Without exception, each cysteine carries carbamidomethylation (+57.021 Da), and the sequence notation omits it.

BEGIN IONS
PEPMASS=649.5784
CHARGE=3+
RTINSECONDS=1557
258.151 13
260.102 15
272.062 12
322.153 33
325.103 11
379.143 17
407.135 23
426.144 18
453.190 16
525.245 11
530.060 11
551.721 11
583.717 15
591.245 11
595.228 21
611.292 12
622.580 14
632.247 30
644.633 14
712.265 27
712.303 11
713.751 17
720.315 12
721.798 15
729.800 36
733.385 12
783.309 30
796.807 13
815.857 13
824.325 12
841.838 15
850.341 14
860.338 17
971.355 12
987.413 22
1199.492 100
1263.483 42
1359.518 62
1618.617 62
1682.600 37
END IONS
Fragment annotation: 322.153 y2 +M(+15.99)R | 712.265 y6 | 783.309 y7 +A | 583.717 y10++ +DHM | 1263.483 y11 +P | 632.247 y11++ | 1682.600 y14 +CVC | 595.228 y15+++ +T | 987.413 y9-CH4SO | 551.721 y10-CH4SO++ | 1199.492 y11-CH4SO | 1359.518 y12-CH4SO | 1618.617 y14-CH4SO | 407.135 b3-H2O
ID: YTCVCPDHMAM(+15.99)GADM(+15.99)R (90%)
Mods: oxidation on M11 and oxidation on M15; Matched intensity: 58%; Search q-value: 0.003; Source protein: Low-density lipoprotein receptor-like (ldlrb, A0A8D0DDB6); Location: 701-716; Measured neutral mass: 1945.713 Da

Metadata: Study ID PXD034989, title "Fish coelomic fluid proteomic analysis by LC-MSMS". The protease here was trypsin. The mass spectrometer was timsTOF Pro.